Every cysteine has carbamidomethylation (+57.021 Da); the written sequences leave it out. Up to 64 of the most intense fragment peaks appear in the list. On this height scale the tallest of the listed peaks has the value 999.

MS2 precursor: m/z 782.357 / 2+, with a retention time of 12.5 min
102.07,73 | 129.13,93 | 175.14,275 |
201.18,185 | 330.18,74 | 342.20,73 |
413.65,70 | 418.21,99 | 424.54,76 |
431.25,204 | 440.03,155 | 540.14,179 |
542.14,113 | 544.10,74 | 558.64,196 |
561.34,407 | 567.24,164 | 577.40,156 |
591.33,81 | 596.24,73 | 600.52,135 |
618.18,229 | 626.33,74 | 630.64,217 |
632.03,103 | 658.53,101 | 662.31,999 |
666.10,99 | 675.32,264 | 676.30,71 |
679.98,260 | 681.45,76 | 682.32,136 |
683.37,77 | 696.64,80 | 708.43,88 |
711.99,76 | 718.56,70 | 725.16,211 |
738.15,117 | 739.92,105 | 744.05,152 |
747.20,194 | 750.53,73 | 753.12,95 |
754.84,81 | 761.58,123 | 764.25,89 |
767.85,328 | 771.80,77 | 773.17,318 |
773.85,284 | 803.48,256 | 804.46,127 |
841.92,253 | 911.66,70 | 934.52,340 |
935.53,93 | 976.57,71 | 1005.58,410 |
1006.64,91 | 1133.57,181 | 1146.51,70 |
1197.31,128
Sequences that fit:
1) AEETQAMKQENER	99%
Modified residues: none; Theoretical neutral mass: 1562.6995 Da; Explained intensity: 34%; Organism: Toxoplasma gondii; Precursor neutral mass: 1562.699 Da; Order not fixed by the main ion series: Q9-E10, N11-E12
Peaks accounted for:
175.14 → y1
201.18 → b2
330.18 → b3
418.21 → y3
431.25 → b4
567.24 → y9++
675.32 → y5
676.30 → y5 M+1
682.32 → y11++
747.20 → y12++
773.17 → precursor-H2O++
803.48 → y6
804.46 → y6 M+1
934.52 → y7
935.53 → y7 M+1
1005.58 → y8
1006.64 → y8 M+1
1133.57 → y9
1146.51 → b10

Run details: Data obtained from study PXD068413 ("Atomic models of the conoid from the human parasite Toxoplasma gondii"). The origin of the sample is Toxoplasma gondii. For digestion, trypsin was used. Spectra from Orbitrap Eclipse. Expect fragment mass errors of up to 0.5 m/z.